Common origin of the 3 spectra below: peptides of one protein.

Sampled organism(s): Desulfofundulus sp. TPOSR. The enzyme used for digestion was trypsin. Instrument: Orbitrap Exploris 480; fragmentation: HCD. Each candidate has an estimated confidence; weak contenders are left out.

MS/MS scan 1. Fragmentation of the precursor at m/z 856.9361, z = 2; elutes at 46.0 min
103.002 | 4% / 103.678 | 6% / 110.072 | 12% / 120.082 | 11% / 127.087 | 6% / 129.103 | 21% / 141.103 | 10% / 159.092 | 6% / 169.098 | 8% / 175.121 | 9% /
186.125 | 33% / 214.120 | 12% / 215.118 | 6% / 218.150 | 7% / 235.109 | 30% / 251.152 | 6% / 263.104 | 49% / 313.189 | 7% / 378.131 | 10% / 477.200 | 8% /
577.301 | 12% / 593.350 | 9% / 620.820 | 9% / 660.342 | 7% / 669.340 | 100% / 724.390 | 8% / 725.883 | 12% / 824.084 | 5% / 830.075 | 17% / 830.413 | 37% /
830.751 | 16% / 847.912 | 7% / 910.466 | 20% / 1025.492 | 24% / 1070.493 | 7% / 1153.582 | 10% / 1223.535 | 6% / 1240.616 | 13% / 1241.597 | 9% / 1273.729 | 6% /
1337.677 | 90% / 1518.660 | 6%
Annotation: 175.121: y(1) +R | 593.350: y(5) | 724.390: y(6) +M | 910.466: y(7) +W | 1025.492: y(8) +D | 1153.582: y(9) +K | 577.301: y(9) 2+ | 1240.616: y(10) +S | 620.820: y(10) 2+ | 1337.677: y(11) +P | 669.340: y(11) 2+ | 725.883: y(12) 2+ +I | 263.104: b(2) +DF | 660.342: y(11)-H2O 2+ | 235.109: a(2) | 847.912: precursor-H2O 2+ | 313.189: internal PSK | 120.082: F immonium | 159.092: W immonium
Best hit: DFIPSKDWMSAFLR
Estimated confidence: 0.90

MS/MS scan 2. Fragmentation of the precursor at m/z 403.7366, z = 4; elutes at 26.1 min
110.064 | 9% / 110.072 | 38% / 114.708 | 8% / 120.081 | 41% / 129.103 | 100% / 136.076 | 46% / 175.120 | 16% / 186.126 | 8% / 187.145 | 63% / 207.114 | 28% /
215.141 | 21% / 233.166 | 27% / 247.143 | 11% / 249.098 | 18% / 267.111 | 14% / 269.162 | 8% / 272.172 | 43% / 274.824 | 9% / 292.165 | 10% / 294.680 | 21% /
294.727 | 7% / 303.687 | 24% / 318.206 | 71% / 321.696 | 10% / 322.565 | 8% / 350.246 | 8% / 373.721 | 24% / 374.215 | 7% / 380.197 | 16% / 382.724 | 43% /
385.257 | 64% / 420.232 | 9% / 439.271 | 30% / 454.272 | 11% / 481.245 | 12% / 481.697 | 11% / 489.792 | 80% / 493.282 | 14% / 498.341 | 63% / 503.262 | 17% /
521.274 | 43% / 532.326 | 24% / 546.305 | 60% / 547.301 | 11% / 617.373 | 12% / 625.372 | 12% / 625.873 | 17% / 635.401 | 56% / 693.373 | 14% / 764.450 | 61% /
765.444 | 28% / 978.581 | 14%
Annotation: 175.120: y(1) +R | 272.172: y(2) +P | 385.257: y(3) +L | 498.341: y(4) +I | 635.401: y(5) +H | 318.206: y(5) 2+ | 764.450: y(6) +E | 382.724: y(6) 2+ | 439.271: y(7) 2+ +I | 978.581: y(8) +T | 489.792: y(8) 2+ | 625.372: y(11) 2+ +GTI | 420.232: b(4) | 521.274: b(5) +T | 373.721: y(6)-H2O 2+ | 374.215: y(6)-NH3 2+ | 503.262: b(5)-H2O | 207.114: a(2) | 493.282: a(5) | 186.126: internal KG | 187.145: internal TI-CO | 215.141: internal TI | 249.098: internal EH-H2O | 267.111: internal EH | 380.197: internal IEH | 481.245: internal TIEH | 110.072: H immonium | 136.076: Y immonium | 625.873: y(11) 2+ isotope
Best hit: AYKGTITIEHILPR
Estimated confidence: 0.99

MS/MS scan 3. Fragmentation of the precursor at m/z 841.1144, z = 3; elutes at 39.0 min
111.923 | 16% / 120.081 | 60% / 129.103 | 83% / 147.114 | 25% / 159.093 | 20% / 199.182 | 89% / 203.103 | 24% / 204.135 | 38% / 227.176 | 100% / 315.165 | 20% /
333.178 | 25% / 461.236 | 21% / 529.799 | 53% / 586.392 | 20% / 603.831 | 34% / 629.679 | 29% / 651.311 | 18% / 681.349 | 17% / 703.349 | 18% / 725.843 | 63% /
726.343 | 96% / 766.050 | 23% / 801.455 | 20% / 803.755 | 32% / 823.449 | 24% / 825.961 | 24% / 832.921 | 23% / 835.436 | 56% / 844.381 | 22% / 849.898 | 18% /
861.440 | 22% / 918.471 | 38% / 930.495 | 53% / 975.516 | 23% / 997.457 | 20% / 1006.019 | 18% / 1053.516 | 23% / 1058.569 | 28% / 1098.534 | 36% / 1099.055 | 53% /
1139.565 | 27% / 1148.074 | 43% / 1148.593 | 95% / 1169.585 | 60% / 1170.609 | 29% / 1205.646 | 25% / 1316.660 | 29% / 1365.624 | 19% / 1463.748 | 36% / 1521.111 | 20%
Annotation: 147.114: y(1) +K | 204.135: y(2) +G | 333.178: y(3) +E | 461.236: y(4) +Q | 801.455: y(7) +NIL | 930.495: y(8) +E | 1058.569: y(9) +K | 529.799: y(9) 2+ | 1205.646: y(10) +F | 1098.534: y(17) 2+ | 1148.074: y(18) 2+ +V | 227.176: b(2) +LL | 1169.585: b(9) | 1316.660: b(10) +F | 1463.748: b(11) +F | 129.103: y(1)-H2O | 315.165: y(3)-H2O | 1139.565: y(18)-NH3 2+ | 199.182: a(2) | 835.436: precursor-NH3 3+ | 120.081: F immonium | 159.093: W immonium
Best hit: LLVWEREQDFFKENILQEGK
Estimated confidence: 0.99

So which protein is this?
DUF262 domain-containing protein (SAMN02745219_00395, A0A1M6BD35, Desulfofundulus thermosubterraneus).

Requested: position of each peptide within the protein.
LLVWEREQDFFKENILQEGK (129-148), DFIPSKDWMSAFLR (343-356), AYKGTITIEHILPR (461-474).

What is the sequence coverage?
Covered: 48 of 564 residues = 9%.